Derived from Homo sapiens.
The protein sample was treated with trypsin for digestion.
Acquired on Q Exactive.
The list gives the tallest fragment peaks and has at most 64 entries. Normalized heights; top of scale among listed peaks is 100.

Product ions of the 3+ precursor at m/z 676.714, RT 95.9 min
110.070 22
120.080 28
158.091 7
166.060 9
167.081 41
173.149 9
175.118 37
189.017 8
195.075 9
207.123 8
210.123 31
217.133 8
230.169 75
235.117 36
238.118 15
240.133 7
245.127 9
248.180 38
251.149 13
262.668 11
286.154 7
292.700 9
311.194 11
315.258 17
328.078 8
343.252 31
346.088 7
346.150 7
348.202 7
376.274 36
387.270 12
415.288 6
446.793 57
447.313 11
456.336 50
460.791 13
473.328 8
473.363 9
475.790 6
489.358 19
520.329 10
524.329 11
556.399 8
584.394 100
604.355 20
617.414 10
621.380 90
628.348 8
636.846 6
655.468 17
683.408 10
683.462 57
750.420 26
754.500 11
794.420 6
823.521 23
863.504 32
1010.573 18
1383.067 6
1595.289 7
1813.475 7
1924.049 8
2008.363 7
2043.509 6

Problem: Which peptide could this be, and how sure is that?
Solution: [+229.1629]-LLQVAS[+79.9663]PFLEPHLVR (99%)

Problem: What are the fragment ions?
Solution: 110.070 (H immonium), 120.080 (F immonium), 158.091 (y1-NH3), 175.118 (y1), 207.123 (internal-PH-CO), 217.133 (internal-PF-CO), 230.169 (intact tag), 235.117 (internal-PH), 245.127 (internal-PF), 251.149 (internal-HL), 262.668 (y4²⁺), 311.194 (y5²⁺), 315.258 (a1), 343.252 (b1), 348.202 (internal-PHL), 387.270 (y3), 456.336 (b2), 524.329 (y4), 556.399 (a3), 584.394 (b3), 604.355 (y5-NH3), 621.380 (y5), 655.468 (a4), 683.462 (b4), 750.420 (y6), 754.500 (b5), 823.521 (b6-H3PO4), 863.504 (y7), 1010.573 (y8)

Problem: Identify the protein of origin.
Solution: Nuclear pore complex protein Nup155 (NUP155, O75694), residues 1052 to 1066.